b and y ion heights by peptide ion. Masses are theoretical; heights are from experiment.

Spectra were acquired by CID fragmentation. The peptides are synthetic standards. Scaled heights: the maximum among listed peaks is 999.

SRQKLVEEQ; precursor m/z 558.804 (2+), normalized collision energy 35
<peaks>
	244.140 | 123 [b2]
	276.119 | 146 [y2]
	307.193 | 34 [b5 2+]
	356.727 | 56 [b6 2+]
	372.199 | 90 [b3]
	373.208 | 79 [y6 2+]
	405.162 | 123 [y3]
	421.248 | 101 [b7 2+]
	437.237 | 202 [y7 2+]
	485.769 | 775 [b8 2+]
	500.294 | 348 [b4]
	504.230 | 157 [y4]
	515.288 | 45 [y8 2+]
	613.378 | 370 [b5]
	617.314 | 90 [y5]
	712.446 | 999 [b6]
	745.409 | 528 [y6]
	841.489 | 618 [b7]
	873.468 | 123 [y7]
	970.532 | 584 [b8]
</peaks>

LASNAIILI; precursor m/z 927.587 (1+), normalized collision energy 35
<peaks>
	386.203 | 20 [b4]
	457.241 | 50 [b5]
	471.354 | 10 [y4]
	542.391 | 30 [y5]
	570.325 | 250 [b6]
	656.434 | 20 [y6]
	683.409 | 529 [b7]
	743.466 | 30 [y7]
	796.493 | 999 [b8]
	814.503 | 50 [y8]
</peaks>

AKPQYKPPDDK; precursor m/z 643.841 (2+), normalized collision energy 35
<peaks>
	200.139 | 10 [b2]
	262.140 | 80 [y2]
	358.708 | 10 [b6 2+]
	495.748 | 10 [y8 2+]
	544.275 | 999 [y9 2+]
	571.272 | 210 [y5]
	588.314 | 20 [b5]
	608.322 | 40 [y10 2+]
	699.367 | 30 [y6]
	716.409 | 70 [b6]
	862.430 | 60 [y7]
	1025.542 | 110 [b9]
	1087.542 | 170 [y9]
	1140.568 | 10 [b10]
</peaks>

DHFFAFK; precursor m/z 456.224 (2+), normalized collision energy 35
<peaks>
	147.113 | 50 [y1]
	253.093 | 649 [b2]
	294.181 | 80 [y2]
	365.218 | 50 [y3]
	383.171 | 20 [b6 2+]
	398.711 | 549 [y6 2+]
	400.162 | 460 [b3]
	512.287 | 250 [y4]
	547.230 | 40 [b4]
	618.267 | 130 [b5]
	659.355 | 999 [y5]
	765.336 | 230 [b6]
</peaks>

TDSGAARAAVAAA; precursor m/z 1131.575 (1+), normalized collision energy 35
<peaks>
	659.311 | 20 [b7]
	828.469 | 10 [y10]
	915.501 | 999 [y11]
	971.490 | 20 [b11]
	1042.528 | 50 [b12]
</peaks>

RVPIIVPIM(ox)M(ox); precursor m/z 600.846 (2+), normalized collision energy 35
<peaks>
	256.177 | 10 [b2]
	313.089 | 50 [y2]
	466.314 | 40 [b4]
	518.323 | 20 [b9 2+]
	523.225 | 989 [y4]
	579.398 | 160 [b5]
	622.294 | 150 [y5]
	678.466 | 999 [b6]
	735.378 | 30 [y6]
	888.603 | 60 [b8]
	945.515 | 30 [y8]
	1035.638 | 50 [b9]
</peaks>

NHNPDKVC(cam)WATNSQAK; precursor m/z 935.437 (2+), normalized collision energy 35
<peaks>
	346.208 | 21 [y3]
	366.152 | 255 [b3]
	433.241 | 159 [y4]
	463.205 | 21 [b4]
	547.283 | 74 [y5]
	578.232 | 106 [b5]
	582.777 | 32 [y10 2+]
	646.824 | 53 [y11 2+]
	648.331 | 340 [y6]
	662.299 | 32 [b11 2+]
	704.338 | 42 [y12 2+]
	706.327 | 106 [b6]
	719.368 | 340 [y7]
	752.864 | 64 [y13 2+]
	805.395 | 64 [b7]
	809.886 | 755 [y14 2+]
	862.384 | 276 [b15 2+]
	878.415 | 319 [y15 2+]
	905.448 | 383 [y8]
	965.426 | 53 [b8]
	1065.478 | 542 [y9]
	1151.505 | 149 [b9]
	1164.547 | 234 [y10]
	1222.542 | 106 [b10]
	1292.642 | 308 [y11]
	1323.590 | 64 [b11]
	1407.669 | 32 [y12]
	1437.633 | 53 [b12]
	1504.721 | 999 [y13]
	1618.764 | 191 [y14]
	1652.723 | 21 [b14]
</peaks>

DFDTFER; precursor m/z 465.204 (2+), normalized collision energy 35
<peaks>
	175.119 | 50 [y1]
	263.103 | 370 [b2]
	304.162 | 60 [y2]
	378.130 | 140 [b3]
	407.690 | 20 [y6 2+]
	451.230 | 160 [y3]
	479.177 | 110 [b4]
	552.278 | 230 [y4]
	626.246 | 30 [b5]
	667.305 | 999 [y5]
	755.288 | 40 [b6]
</peaks>

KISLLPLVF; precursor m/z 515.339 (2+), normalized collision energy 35
<peaks>
	166.086 | 290 [y1]
	265.155 | 130 [y2]
	326.723 | 40 [b6 2+]
	329.218 | 20 [b3]
	378.239 | 10 [y3]
	383.265 | 60 [b7 2+]
	432.799 | 509 [b8 2+]
	442.302 | 160 [b4]
	475.292 | 599 [y4]
	555.386 | 649 [b5]
	588.376 | 100 [y5]
	765.523 | 300 [b7]
	788.492 | 10 [y7]
	864.592 | 999 [b8]
</peaks>

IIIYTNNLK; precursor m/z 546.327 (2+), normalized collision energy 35
<peaks>
	227.175 | 300 [b2]
	295.169 | 20 [y5 2+]
	340.259 | 100 [b3]
	433.243 | 120 [y7 2+]
	488.283 | 30 [y4]
	489.785 | 20 [y8 2+]
	503.323 | 60 [b4]
	589.330 | 110 [y5]
	604.370 | 20 [b5]
	752.394 | 300 [y6]
	865.478 | 999 [y7]
	945.540 | 10 [b8]
	978.562 | 20 [y8]
</peaks>